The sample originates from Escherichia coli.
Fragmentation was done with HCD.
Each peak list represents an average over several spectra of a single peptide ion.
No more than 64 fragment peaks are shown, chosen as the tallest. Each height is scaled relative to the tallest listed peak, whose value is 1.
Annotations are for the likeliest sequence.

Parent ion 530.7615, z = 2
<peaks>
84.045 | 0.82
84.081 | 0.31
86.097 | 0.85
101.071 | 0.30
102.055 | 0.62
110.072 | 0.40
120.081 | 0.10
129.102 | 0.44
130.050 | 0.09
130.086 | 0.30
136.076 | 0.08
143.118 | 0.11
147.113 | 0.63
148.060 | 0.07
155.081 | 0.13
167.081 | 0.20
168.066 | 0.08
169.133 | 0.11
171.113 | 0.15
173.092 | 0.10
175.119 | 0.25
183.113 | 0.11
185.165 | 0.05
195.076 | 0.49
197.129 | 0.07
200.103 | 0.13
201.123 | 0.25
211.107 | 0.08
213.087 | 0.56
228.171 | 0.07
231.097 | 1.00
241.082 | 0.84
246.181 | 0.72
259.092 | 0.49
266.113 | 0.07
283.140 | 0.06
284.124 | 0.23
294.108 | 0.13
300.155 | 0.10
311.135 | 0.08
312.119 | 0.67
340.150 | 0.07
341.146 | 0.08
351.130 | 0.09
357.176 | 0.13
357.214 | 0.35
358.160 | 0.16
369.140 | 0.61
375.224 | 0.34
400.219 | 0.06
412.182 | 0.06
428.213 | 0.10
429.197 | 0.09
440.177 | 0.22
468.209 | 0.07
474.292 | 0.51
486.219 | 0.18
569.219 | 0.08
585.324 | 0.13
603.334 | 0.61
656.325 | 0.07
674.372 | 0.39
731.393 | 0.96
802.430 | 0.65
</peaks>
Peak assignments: 147.113 -> y1, 246.181 -> y2, 375.224 -> y3, 474.292 -> y4, 603.334 -> y5, 674.372 -> y6, 731.393 -> y7, 802.430 -> y8, 259.092 -> b2, 129.102 -> y1-H2O, 130.086 -> y1-NH3, 228.171 -> y2-H2O, 357.214 -> y3-H2O, 585.324 -> y5-H2O, 241.082 -> b2-H2O, 312.119 -> b3-H2O, 369.140 -> b4-H2O, 440.177 -> b5-H2O, 569.219 -> b6-H2O, 102.055 -> a1, 231.097 -> a2, 200.103 -> internal-AGA, 300.155 -> internal-AEV, 340.150 -> internal-EVE-H2O, 357.176 -> internal-GAEV, 358.160 -> internal-EVE, 429.197 -> internal-AEVE, 84.045 -> E-H2O immonium, 84.081 -> K-NH3 immonium
Match: EEAGAEVEVK
Confidence in the match: 99%
Elemental formula: C44H73N11O19
Theoretical neutral mass: 1059.5084 Da
Backbone bonds with an ion: 8 of 9
Protein's organism: Escherichia coli
Order not fixed by the main ion series: none